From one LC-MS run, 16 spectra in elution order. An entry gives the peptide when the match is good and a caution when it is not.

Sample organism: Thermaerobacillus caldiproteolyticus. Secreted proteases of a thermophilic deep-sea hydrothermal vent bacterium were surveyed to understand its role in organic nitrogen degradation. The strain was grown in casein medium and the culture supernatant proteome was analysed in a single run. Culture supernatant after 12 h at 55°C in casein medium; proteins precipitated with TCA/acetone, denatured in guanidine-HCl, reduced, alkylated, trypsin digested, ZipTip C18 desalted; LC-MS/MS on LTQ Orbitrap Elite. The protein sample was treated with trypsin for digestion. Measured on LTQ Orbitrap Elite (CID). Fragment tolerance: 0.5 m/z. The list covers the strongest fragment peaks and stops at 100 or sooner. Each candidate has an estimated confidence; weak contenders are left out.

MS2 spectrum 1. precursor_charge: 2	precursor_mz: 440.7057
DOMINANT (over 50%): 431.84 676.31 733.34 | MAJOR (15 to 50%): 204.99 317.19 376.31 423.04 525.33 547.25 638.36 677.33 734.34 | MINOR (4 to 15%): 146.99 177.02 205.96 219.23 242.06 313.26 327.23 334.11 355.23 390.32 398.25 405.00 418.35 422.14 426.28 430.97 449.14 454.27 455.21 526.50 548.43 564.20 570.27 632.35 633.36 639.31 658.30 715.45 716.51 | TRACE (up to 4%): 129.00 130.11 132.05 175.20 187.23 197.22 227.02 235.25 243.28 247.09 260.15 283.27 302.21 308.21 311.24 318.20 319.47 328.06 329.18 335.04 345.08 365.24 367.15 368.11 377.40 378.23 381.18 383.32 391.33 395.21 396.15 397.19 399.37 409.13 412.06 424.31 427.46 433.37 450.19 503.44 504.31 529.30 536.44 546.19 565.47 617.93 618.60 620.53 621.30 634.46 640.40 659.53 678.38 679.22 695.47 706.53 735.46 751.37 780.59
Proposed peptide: FGEDN[Deamidated]GLK
P(correct): 99%
Modified residues: deamidation on N5; Error: -0.6 ppm; Bond coverage: 6 of 7
Ions assigned:
733.34 → y7
431.84 → precursor-H2O++
676.31 → y6
547.25 → y5
204.99 → b2
677.33 → y6 isotope
317.19 → y3
334.11 → b3
177.02 → a2
564.20 → b5
548.43 → y5 isotope
658.30 → y6-H2O
449.14 → b4
260.15 → y2
450.19 → b4 isotope
130.11 → y1-NH3

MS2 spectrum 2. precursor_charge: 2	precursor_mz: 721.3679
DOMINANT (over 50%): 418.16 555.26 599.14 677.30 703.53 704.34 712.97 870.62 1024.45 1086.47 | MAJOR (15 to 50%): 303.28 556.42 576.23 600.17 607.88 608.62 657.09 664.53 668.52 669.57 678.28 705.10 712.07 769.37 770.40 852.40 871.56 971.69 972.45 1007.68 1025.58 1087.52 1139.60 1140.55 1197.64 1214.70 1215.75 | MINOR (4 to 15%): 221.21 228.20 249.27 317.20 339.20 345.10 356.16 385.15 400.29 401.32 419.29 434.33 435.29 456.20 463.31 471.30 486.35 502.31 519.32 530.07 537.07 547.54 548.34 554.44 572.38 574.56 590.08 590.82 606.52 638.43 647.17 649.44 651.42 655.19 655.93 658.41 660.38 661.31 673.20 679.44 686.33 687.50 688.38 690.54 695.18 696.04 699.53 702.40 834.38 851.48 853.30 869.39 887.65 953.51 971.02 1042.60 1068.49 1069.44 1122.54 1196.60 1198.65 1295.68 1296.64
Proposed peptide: NLQDTTTLHN[Deamidated]GVK
P(correct): 99%
Modified residues: deamidation on N10; Error: +0.3 ppm; Bond coverage: 12 of 12
Ions assigned:
599.14 → b11++ or y11-H2O++
418.16 → y4
1086.47 → y10
1024.45 → b9
555.26 → y5
870.62 → y8
971.69 → y9
607.88 → y11++
1139.60 → b10
303.28 → y3
1087.52 → y10 isotope
769.37 → y7
664.53 → y12++
1214.70 → y11
668.52 → y6
1025.58 → b9 isotope
1140.55 → b10 isotope
1197.64 → y11-NH3
871.56 → y8 isotope
1215.75 → y11 isotope
556.42 → y5 isotope
770.40 → y7 isotope
1198.65 → y11-NH3 isotope
1295.68 → b12
471.30 → b4
419.29 → y4 isotope
356.16 → b3
572.38 → b5
401.32 → y4-NH3
1196.60 → b11
651.42 → y6-NH3
400.29 → y4-H2O
1296.64 → b12 isotope
554.44 → b5-H2O
869.39 → b8-H2O
339.20 → b3-NH3
1122.54 → b10-NH3
953.51 → y9-H2O
673.20 → b6
887.65 → b8
486.35 → y9++

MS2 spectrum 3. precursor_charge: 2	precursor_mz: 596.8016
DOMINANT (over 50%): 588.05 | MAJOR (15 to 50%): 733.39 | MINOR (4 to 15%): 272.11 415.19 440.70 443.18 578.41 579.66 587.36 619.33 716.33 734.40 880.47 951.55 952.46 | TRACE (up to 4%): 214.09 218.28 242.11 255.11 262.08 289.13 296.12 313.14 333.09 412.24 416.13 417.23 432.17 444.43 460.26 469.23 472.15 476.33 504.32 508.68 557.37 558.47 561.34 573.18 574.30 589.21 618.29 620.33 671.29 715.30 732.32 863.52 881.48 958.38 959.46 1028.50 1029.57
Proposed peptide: QLAFNN[Deamidated]SQAAK
P(correct): 85%
Competing matches: QLAFN[Deamidated]NSQAAK 10%
The peaks do not settle the modification site.
Modified residues: deamidation on N6; Error: +0.2 ppm; Bond coverage: 7 of 10
Ions assigned for the first candidate:
588.05 → precursor-H2O++
733.39 → y7
619.33 → y6
272.11 → y3-NH3
951.55 → y9
880.47 → y8
734.40 → y7 isotope
443.18 → b4-NH3
440.70 → y8++
716.33 → y7-NH3
952.46 → y9 isotope
504.32 → y5
476.33 → y9++
620.33 → y6 isotope
557.37 → b5-NH3
958.38 → b9-NH3
313.14 → b3
242.11 → b2
296.12 → b3-NH3
417.23 → y4
881.48 → y8 isotope
289.13 → y3
574.30 → b5
558.47 → b5-NH3 isotope
959.46 → b9-NH3 isotope

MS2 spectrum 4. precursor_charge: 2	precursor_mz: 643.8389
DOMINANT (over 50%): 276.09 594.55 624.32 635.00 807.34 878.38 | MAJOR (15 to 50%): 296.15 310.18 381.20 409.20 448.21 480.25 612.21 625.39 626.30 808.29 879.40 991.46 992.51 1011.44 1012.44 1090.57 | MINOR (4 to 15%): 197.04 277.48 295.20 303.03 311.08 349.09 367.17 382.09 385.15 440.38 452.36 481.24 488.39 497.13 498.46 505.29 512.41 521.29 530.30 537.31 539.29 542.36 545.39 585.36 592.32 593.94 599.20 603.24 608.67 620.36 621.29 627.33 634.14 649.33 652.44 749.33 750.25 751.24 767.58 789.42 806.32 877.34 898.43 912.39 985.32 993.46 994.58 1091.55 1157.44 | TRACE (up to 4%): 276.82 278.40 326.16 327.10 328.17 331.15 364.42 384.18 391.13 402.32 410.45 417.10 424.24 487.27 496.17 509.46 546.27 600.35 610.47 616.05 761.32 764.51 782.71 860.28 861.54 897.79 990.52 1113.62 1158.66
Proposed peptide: VPVIAGTGSNN[Deamidated]TR
P(correct): 95%
Modified residues: deamidation on N11; Error: +0.5 ppm; Bond coverage: 10 of 12
Ions assigned:
807.34 → y8
878.38 → y9
276.09 → y2
635.00 → precursor-H2O++
594.55 → y12++
381.20 → a4
1011.44 → b11
808.29 → y8 isotope
991.46 → y10
480.25 → b5
1012.44 → b11 isotope
992.51 → y10 isotope
409.20 → b4
1090.57 → y11
296.15 → b3
750.25 → y7
585.36 → y12-H2O++
197.04 → b2
620.36 → b7-H2O
452.36 → a5
537.31 → b6
751.24 → y7 isotope
481.24 → b5 isotope
592.32 → y5
1091.55 → y11 isotope
649.33 → y6
505.29 → y4
860.28 → y9-H2O

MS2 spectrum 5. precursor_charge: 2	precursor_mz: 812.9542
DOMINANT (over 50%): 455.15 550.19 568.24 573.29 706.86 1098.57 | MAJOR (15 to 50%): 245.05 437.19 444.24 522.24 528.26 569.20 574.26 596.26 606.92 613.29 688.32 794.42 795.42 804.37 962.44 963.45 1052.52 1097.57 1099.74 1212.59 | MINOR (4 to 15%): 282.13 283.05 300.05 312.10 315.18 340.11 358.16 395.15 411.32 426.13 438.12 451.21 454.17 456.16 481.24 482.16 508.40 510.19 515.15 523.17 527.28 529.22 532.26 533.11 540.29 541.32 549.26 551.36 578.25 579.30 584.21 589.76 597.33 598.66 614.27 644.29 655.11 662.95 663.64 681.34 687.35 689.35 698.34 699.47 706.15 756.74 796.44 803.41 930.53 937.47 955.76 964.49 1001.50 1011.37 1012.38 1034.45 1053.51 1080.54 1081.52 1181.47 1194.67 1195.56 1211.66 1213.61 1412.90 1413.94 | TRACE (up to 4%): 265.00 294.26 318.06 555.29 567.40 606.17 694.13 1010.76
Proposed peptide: IVSINPANKN[Deamidated]EVIGR
P(correct): 98%
Modified residues: deamidation on N10; Error: -0.4 ppm; Bond coverage: 9 of 14
Ions assigned:
1098.57 → y10
550.19 → y10++
573.29 → y5
706.86 → y13++
688.32 → y6
1099.74 → y10 isotope
1052.52 → b10
596.26 → a6
1212.59 → y11
444.24 → y4
606.92 → y11++
574.26 → y5 isotope
663.64 → y12++
1053.51 → b10 isotope
930.53 → y8
689.35 → y6 isotope
1213.61 → y11 isotope
1001.50 → y9
1195.56 → y11-NH3
1081.52 → y10-NH3
510.19 → b5-NH3
300.05 → b3
527.28 → b5
1034.45 → b10-H2O
282.13 → b3-H2O
937.47 → b9
1080.54 → y10-H2O
1194.67 → y11-H2O
1181.47 → b11
395.15 → b4-H2O
555.29 → y5-H2O

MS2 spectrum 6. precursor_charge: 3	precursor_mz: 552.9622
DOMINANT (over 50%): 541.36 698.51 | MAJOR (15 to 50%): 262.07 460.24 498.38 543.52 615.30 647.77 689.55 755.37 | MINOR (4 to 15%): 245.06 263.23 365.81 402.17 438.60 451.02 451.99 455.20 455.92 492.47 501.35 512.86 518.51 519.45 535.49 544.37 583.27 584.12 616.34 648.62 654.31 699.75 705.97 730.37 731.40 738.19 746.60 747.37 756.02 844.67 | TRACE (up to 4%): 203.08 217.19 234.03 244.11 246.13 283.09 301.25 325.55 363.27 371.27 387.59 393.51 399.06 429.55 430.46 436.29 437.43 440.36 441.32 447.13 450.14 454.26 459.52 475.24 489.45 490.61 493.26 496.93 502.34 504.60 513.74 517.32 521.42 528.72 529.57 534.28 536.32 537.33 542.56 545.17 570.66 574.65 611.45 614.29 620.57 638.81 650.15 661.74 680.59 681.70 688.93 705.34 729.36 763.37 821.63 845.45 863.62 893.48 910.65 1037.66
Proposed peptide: FNTEKPPLNN[Deamidated]VNIR
P(correct): 65%
Competing matches: FNTEKPPLN[Deamidated]NVNIR 30%
The peaks do not settle the modification site.
Ions assigned for the first candidate:
698.51 → y12++
689.55 → y12-H2O++
647.77 → y11++
262.07 → b2
755.37 → y13++
583.27 → y10++
730.37 → y6
245.06 → b2-NH3
746.60 → y13-H2O++
402.17 → y3
501.35 → y4
731.40 → y6 isotope
244.11 → b2-H2O
1037.66 → y9
363.27 → b3
502.34 → y4 isotope

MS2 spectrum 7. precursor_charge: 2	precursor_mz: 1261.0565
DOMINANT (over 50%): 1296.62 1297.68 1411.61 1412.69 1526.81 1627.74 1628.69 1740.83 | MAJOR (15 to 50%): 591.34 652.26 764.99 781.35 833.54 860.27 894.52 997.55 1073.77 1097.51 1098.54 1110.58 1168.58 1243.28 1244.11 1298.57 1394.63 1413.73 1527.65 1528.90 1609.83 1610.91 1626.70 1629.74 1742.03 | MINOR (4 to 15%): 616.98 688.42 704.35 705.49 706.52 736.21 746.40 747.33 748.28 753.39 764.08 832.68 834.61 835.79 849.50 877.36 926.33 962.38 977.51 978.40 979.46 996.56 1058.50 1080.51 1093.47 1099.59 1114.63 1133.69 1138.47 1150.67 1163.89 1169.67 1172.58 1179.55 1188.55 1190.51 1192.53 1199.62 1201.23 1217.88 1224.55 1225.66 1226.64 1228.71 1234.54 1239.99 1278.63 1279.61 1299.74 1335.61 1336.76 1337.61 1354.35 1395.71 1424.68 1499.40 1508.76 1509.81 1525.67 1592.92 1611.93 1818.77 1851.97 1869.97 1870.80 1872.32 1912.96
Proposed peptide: MNENYEITN[Deamidated]DGAATYELSNDKK
P(correct): 99%
Modified residues: deamidation on N9; Error: +0.9 ppm; Bond coverage: 13 of 21
Ions assigned:
1627.74 → y15
1411.61 → y13
1628.69 → y15 isotope
1526.81 → y14
1412.69 → y13 isotope
1296.62 → y12
1740.83 → y16
1110.58 → b9
1527.65 → y14 isotope
781.35 → b6
1168.58 → y10
591.34 → y5
1097.51 → y9
652.26 → b5
1394.63 → y13-NH3
833.54 → y7
894.52 → b7
1098.54 → y9 isotope
1395.71 → y13-NH3 isotope
996.56 → y8
1870.80 → y17 isotope
1525.67 → b14
1424.68 → b13
1169.67 → y10 isotope
1080.51 → y9-NH3
977.51 → b8-H2O
704.35 → y6
1869.97 → y17
1279.61 → y12-NH3
1093.47 → b9-NH3
1335.61 → b12-H2O
1138.47 → y20++
834.61 → y7 isotope
1336.76 → b12-H2O isotope
1278.63 → y12-H2O
877.36 → b7-NH3
753.39 → a6

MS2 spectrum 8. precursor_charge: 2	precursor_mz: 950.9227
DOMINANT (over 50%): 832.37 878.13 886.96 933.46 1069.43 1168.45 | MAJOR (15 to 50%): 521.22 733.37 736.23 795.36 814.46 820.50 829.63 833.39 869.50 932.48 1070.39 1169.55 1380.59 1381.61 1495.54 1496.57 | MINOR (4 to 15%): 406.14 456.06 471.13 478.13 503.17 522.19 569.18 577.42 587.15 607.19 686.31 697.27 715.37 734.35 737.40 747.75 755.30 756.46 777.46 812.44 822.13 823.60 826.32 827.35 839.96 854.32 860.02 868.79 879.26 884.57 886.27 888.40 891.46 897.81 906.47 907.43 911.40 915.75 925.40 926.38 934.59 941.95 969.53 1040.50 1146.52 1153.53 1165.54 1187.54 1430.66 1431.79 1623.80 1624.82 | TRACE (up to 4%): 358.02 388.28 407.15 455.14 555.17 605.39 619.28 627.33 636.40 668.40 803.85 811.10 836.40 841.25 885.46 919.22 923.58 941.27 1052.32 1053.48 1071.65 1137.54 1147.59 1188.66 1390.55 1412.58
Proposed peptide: AGDNINEFADVPDDKMK and a sodium ion in place of a proton (+21.982 Da), position not fixed by the fragments
P(correct): 90%
Ions assigned:
1069.43 → b10
832.37 → y7
886.96 → y15++
1168.45 → b11
878.13 → b16++ or y15-H2O++
1070.39 → b10 isotope
1380.59 → b13
829.63 → y14++
733.37 → y6
932.48 → b9
1495.54 → b14
1496.57 → b14 isotope
521.22 → y4
820.50 → y14-H2O++
833.39 → y7 isotope
1381.61 → b13 isotope
814.46 → y7-H2O
941.95 → precursor-H2O++
906.47 → y16-H2O++
734.35 → y6 isotope
915.75 → y16++
715.37 → y6-H2O
1040.50 → y9
406.14 → y3
1430.66 → y12
1187.54 → y10
697.27 → b7-NH3
1431.79 → y12 isotope
969.53 → y8
503.17 → y4-H2O
471.13 → b5
686.31 → a7
522.19 → y4 isotope
1623.80 → b15
636.40 → y5
388.28 → y3-H2O
1052.32 → b10-NH3
619.28 → y5-NH3
1188.66 → y10 isotope
1412.58 → y12-H2O
407.15 → y3 isotope

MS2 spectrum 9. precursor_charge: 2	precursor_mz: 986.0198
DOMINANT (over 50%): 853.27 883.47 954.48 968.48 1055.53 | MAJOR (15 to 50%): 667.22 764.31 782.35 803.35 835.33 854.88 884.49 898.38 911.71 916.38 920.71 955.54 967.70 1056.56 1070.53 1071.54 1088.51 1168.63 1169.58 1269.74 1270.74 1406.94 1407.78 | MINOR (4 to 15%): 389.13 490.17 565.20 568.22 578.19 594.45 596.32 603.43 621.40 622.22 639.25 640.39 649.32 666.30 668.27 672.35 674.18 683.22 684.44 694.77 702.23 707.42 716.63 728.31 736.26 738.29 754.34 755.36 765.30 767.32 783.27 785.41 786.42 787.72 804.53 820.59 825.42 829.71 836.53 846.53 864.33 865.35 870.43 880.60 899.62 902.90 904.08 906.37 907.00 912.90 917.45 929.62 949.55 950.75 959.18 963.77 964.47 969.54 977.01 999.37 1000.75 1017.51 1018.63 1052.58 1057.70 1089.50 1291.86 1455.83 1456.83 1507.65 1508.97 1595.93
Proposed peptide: FTQSTHTITAPNRPSSIL
P(correct): 99%
Modified residues: none; Error: +1.5 ppm; Bond coverage: 9 of 17
Ions assigned:
883.47 → y8
1055.53 → y10
954.48 → y9
1269.74 → y12
884.49 → y8 isotope
1070.53 → b10-H2O
898.38 → b8-H2O
1168.63 → y11
1056.56 → y10 isotope
1088.51 → b10
1270.74 → y12 isotope
955.54 → y9 isotope
803.35 → b7
916.38 → b8
1169.58 → y11 isotope
1071.54 → b10-H2O isotope
1089.50 → b10 isotope
785.41 → b7-H2O
977.01 → precursor-H2O++
917.45 → b8 isotope
999.37 → b9-H2O
754.34 → y14++
728.31 → b13++
702.23 → b6
1017.51 → b9
565.20 → b5
684.44 → b6-H2O
1018.63 → b9 isotope
672.35 → y6
804.53 → b7 isotope
1456.83 → b13 isotope
1455.83 → b13

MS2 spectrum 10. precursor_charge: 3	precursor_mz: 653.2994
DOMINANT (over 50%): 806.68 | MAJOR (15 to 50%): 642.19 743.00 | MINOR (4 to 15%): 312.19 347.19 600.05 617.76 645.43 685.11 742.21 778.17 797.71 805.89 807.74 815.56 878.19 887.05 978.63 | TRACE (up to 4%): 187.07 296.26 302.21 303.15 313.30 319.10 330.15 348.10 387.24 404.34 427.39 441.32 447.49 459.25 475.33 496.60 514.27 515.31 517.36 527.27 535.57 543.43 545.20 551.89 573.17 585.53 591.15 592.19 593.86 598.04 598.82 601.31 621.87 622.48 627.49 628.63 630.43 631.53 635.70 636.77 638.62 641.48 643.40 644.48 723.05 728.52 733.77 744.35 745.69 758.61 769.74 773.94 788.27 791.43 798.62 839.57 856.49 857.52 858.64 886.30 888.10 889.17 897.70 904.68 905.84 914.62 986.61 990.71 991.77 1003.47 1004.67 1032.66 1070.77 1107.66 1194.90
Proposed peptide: WC[Carbamidomethyl]GAN[Deamidated]GIENVQTLSDHR
P(correct): 95%
Modified residues: carbamidomethylation on C2 and deamidation on N5; Error: +0.8 ppm; Bond coverage: 9 of 16
Ions assigned:
806.68 → y15++
600.05 → y10++
685.11 → y12++
797.71 → y15-H2O++
347.19 → b2
312.19 → y2
778.17 → y14++
514.27 → y4
627.49 → y5
319.10 → a2
535.57 → y9++
475.33 → b4
404.34 → b3
628.63 → y5 isotope
515.31 → y4 isotope

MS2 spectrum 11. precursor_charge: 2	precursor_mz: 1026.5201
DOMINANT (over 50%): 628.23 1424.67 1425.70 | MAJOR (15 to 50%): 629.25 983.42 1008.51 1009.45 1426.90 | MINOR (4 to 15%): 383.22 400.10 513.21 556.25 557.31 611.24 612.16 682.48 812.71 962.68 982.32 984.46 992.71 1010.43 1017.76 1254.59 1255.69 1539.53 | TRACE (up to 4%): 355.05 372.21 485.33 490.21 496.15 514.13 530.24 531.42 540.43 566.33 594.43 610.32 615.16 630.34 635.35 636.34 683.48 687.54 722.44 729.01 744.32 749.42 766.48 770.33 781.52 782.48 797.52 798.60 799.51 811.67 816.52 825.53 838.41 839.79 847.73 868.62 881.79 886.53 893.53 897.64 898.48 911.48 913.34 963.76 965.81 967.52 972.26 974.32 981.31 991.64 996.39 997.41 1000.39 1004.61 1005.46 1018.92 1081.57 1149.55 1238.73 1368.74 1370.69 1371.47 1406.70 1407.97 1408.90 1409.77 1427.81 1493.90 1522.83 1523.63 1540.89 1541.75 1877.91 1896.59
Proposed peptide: RNELN[Deamidated]GIPSVC[Carbamidomethyl]ESVHIAR
P(correct): 99%
Modified residues: deamidation on N5 and carbamidomethylation on C11; Error: +1.9 ppm; Bond coverage: 6 of 17
Ions assigned:
1424.67 → y13
628.23 → b5
1425.70 → y13 isotope
629.25 → b5 isotope
611.24 → b5-NH3
682.48 → y6
1017.76 → precursor-H2O++
1254.59 → y11
513.21 → b4
1255.69 → y11 isotope
383.22 → b3-NH3
400.10 → b3
612.16 → b5-NH3 isotope
982.32 → b9
1370.69 → b12
1406.70 → y13-H2O
610.32 → b5-H2O
372.21 → a3
683.48 → y6 isotope

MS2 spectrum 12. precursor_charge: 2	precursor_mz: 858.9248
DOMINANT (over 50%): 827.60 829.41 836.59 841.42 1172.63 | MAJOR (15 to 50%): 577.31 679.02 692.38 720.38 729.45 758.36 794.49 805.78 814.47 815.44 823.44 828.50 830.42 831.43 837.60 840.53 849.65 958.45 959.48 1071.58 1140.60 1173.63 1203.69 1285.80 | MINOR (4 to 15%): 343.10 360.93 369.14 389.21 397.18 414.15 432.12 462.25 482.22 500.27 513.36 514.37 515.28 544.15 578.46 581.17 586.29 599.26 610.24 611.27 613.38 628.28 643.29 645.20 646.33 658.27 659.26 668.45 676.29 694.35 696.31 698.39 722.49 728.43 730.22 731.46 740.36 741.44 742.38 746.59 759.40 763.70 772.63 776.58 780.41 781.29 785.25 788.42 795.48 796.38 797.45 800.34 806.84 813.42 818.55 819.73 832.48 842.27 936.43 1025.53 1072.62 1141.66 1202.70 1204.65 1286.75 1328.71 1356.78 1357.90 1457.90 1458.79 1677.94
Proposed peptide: MQTAITLEHN[Deamidated]GMTLR
P(correct): 99%
Modified residues: deamidation on N10; Error: +0.9 ppm; Bond coverage: 10 of 14
Ions assigned:
1172.63 → y10
829.41 → y7
958.45 → y8
1173.63 → y10 isotope
849.65 → precursor-H2O++
1071.58 → y9
577.31 → y5
729.45 → y13++
959.48 → y8 isotope
1140.60 → b10
692.38 → y6
830.42 → y7 isotope
1285.80 → y11
720.38 → y13-H2O++
679.02 → y12++
1072.62 → y9 isotope
1286.75 → y11 isotope
1141.66 → b10 isotope
1457.90 → y13
414.15 → b4-H2O
1356.78 → y12
513.36 → b9++
1458.79 → y13 isotope
1025.53 → b9
578.46 → y5 isotope
628.28 → b6-H2O
1357.90 → y12 isotope
343.10 → b3-H2O
432.12 → b4
759.40 → b7
646.33 → b6
742.38 → b7-NH3
389.21 → y3
1328.71 → b12

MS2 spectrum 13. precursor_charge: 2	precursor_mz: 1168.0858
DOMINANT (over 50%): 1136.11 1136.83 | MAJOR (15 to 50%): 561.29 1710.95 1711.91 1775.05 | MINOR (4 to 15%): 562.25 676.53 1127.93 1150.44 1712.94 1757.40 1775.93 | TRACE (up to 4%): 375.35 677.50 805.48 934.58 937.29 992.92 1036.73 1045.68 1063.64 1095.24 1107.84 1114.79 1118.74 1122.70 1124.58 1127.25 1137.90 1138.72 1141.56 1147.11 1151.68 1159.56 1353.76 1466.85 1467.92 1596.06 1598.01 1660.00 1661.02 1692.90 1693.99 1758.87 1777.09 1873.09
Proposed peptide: LREPM[Oxidation]PELTGATAYLN[Deamidated]GEVTR
P(correct): 90%
Modified residues: oxidation on M5 and deamidation on N16; Error: +1.9 ppm; Bond coverage: 5 of 20
Ions assigned:
561.29 → y5
1775.05 → b16
1775.93 → b16 isotope
562.25 → y5 isotope
676.53 → y6
1353.76 → y13
1466.85 → y14
1467.92 → y14 isotope
1660.00 → b15
1122.70 → b10-H2O
1661.02 → b15 isotope
375.35 → y3
677.50 → y6 isotope

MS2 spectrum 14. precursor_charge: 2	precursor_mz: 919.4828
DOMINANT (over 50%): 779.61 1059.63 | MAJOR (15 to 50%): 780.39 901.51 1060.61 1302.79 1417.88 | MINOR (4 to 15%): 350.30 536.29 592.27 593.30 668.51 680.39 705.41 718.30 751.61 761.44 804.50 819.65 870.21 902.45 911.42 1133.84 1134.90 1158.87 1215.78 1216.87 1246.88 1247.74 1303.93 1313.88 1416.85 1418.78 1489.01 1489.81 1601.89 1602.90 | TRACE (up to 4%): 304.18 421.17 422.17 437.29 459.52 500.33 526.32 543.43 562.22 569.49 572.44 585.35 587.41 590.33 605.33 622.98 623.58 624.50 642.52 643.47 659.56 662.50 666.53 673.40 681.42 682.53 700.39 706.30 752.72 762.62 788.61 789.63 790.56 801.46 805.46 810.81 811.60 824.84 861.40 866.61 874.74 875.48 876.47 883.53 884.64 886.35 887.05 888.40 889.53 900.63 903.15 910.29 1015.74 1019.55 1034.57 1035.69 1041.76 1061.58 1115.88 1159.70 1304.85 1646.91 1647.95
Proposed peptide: VHIAN[Deamidated]SGVPSAVIGIC[Carbamidomethyl]SR
P(correct): 99%
Modified residues: deamidation on N5 and carbamidomethylation on C16; Error: -0.3 ppm; Bond coverage: 13 of 17
Ions assigned:
1059.63 → y10
779.61 → b8
1060.61 → y10 isotope
1417.88 → y14
1302.79 → y13
1215.78 → y12
911.42 → precursor-NH3++
1489.01 → y15
592.27 → y5
1489.81 → y15 isotope
350.30 → b3
1602.90 → y16 isotope
1601.89 → y16
1246.88 → b13
705.41 → y6
870.21 → y17++
1216.87 → y12 isotope
761.44 → b8-H2O
1418.78 → y14 isotope
1133.84 → b12
680.39 → b7
536.29 → b5
751.61 → a8
1416.85 → b15
804.50 → y7
1247.74 → b13 isotope
1158.87 → y11
1134.90 → b12 isotope
593.30 → y5 isotope
422.17 → y3
875.48 → y8
681.42 → b7 isotope
1159.70 → y11 isotope
623.58 → b6
805.46 → y7 isotope
605.33 → b6-H2O
706.30 → y6 isotope
624.50 → b6 isotope

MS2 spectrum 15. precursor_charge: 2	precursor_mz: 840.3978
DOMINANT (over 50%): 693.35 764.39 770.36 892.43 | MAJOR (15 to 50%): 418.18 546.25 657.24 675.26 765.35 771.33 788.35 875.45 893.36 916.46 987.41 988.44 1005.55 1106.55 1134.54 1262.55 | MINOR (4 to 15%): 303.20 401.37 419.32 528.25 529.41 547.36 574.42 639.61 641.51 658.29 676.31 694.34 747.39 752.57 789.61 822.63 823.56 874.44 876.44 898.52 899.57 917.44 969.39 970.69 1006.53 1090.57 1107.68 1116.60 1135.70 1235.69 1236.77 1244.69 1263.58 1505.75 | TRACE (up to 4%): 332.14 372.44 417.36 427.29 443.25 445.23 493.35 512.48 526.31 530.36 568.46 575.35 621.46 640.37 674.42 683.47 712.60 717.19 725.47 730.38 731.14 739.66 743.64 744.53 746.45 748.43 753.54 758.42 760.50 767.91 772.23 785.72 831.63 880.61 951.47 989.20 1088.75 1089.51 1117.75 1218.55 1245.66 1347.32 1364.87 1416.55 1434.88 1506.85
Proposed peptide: SDIEETIQAFQN[Deamidated]GAR
P(correct): 95%
Modified residues: deamidation on N12; Error: +0.7 ppm; Bond coverage: 10 of 14
Ions assigned:
892.43 → y8
764.39 → y7
693.35 → y6
770.36 → b7-H2O
546.25 → y5
987.41 → b9
418.18 → y4
1134.54 → b10
1106.55 → y10
893.36 → y8 isotope
1262.55 → b11
788.35 → b7
875.45 → y8-NH3
765.35 → y7 isotope
916.46 → b8
771.33 → b7-H2O isotope
1005.55 → y9
675.26 → b6
657.24 → b6-H2O
874.44 → y8-H2O
969.39 → b9-H2O
694.34 → y6 isotope
1235.69 → y11
303.20 → y3
1107.68 → y10 isotope
1116.60 → b10-H2O
1135.70 → b10 isotope
574.42 → b5
1006.53 → y9 isotope
1263.58 → b11 isotope
917.44 → b8 isotope
1236.77 → y11 isotope
547.36 → y5 isotope
876.44 → y8-NH3 isotope
419.32 → y4 isotope
747.39 → y7-NH3
528.25 → y5-H2O
1505.75 → b14
445.23 → b4
1506.85 → b14 isotope
1416.55 → b13-H2O
1218.55 → y11-NH3
427.29 → b4-H2O
575.35 → b5 isotope
748.43 → y7-NH3 isotope
1117.75 → b10-H2O isotope

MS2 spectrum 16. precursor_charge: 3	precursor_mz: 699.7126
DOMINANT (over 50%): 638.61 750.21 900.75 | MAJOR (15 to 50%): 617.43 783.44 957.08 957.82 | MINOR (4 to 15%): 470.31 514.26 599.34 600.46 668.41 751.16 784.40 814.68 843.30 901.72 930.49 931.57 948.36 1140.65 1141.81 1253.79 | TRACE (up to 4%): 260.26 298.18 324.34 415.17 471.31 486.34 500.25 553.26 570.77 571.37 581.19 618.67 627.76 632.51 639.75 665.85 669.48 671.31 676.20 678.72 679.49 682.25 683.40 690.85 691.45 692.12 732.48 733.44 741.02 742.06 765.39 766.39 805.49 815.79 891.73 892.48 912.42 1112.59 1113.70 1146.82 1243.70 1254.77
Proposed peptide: AILN[Deamidated]GEPFTPEILPVKSDR
P(correct): 75%
Competing matches: something unlisted 25%
Ions assigned:
638.61 → y17+++
900.75 → y16++
750.21 → y13++
957.08 → y17++
948.36 → y17-H2O++ or y17-NH3++
843.30 → y15++ or b8
668.41 → a7
599.34 → b6
470.31 → b5
298.18 → b3